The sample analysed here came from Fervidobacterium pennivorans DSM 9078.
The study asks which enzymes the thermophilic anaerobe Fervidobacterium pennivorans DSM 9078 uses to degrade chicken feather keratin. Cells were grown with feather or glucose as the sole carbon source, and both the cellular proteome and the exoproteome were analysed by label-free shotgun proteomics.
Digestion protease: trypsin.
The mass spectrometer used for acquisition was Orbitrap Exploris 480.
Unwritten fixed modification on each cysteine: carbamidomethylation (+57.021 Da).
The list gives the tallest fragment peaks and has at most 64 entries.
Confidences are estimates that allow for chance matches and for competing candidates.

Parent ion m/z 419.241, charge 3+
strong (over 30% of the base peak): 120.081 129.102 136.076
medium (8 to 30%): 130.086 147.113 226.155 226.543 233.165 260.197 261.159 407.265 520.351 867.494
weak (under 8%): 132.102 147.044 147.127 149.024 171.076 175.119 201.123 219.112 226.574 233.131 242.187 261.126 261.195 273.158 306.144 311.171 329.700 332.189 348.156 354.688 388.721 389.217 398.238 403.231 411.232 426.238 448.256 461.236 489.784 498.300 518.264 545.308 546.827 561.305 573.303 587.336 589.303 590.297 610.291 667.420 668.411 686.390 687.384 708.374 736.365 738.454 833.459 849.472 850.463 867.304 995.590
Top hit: YPKEAFLFLK
Probability correct: 0.99
Mods: none
Share of listed intensity explained: 81%
Backbone bonds with an ion: 9 of 9
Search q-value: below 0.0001
Protein's organism: Fervidobacterium pennivorans
Residues whose order the peaks leave open: none
Fragment annotation: 120.081 is Imm-F, 129.102 is y1-H2O, 130.086 is y1-NH3, 136.076 is Imm-Y, 147.113 is y1, 219.112 is int(AF), 226.155 is int(PK), 233.131 is a2, 233.165 is int(FL-CO), 242.187 is y2-H2O, 260.197 is y2, 261.126 is b2, 261.159 is int(FL), 348.156 is int(EAF), 389.217 is b3, 407.265 is y3, 426.238 is int(PKEA), 461.236 is int(EAFL), 489.784 is y8-NH3^2, 498.300 is y8^2, 518.264 is b4, 520.351 is y4, 546.827 is y9^2, 561.305 is a5, 573.303 is int(PKEAF), 589.303 is b5, 667.420 is y5, 686.390 is int(PKEAFL), 708.374 is a6, 736.365 is b6, 738.454 is y6, 849.472 is y7-H2O, 850.463 is y7-NH3, 867.494 is y7, 995.590 is y8